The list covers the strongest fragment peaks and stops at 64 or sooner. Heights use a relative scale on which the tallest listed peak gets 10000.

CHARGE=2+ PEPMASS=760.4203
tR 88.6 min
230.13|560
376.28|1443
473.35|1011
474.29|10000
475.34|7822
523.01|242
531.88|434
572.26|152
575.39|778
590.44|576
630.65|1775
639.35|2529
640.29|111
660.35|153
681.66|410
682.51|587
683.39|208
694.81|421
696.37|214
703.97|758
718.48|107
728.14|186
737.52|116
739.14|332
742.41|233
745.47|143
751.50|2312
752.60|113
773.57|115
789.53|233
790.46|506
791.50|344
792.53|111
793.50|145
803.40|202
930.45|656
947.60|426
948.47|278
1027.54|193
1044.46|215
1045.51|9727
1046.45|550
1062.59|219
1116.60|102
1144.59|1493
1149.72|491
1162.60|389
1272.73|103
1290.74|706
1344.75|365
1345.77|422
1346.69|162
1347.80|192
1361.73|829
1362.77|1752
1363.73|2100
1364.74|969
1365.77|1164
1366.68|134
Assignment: (ac)-AEQSDK(tmt)DVK(tmt) (confidence 99%)
Modifications: acetylation on the N-terminus, a TMT 6/10/11-plex tag on K6 and a TMT 6/10/11-plex tag on K9
Chemical formula: C59[13C]8H112N14[15N]2O23
Precursor error: -2.3 ppm
Neutral mass: 1518.826 Da
Order taken from the database: none
Identified fragments: 376.28 = y1 | 590.44 = y3 | 947.60 = y4 | 474.29 = y4 2+ | 1062.59 = y5 | 531.88 = y5 2+ | 1149.72 = y6 | 575.39 = y6 2+ | 639.35 = y7 2+ | 703.97 = y8 2+ | 930.45 = b6 | 1045.51 = b7 | 1144.59 = b8 | 630.65 = y7-H2O 2+ | 1027.54 = b7-H2O | 751.50 = precursor-H2O 2+ | 948.47 = y4 13C | 1046.45 = b7 13C

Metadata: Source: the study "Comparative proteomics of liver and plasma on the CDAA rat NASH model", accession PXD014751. The biological source of the sample is Rattus norvegicus. Sample conditions: strain: Han Wistar (RjHan:WI); time: 12 weeks on diet; diet: CDAA and CSAA animals mixed in one TMT plex. Cleavage enzyme: trypsin. Tandem mass spectra were obtained on Orbitrap Fusion Lumos by means of CID fragmentation. Low-resolution MS/MS; allow 0.5 m/z on fragment masses.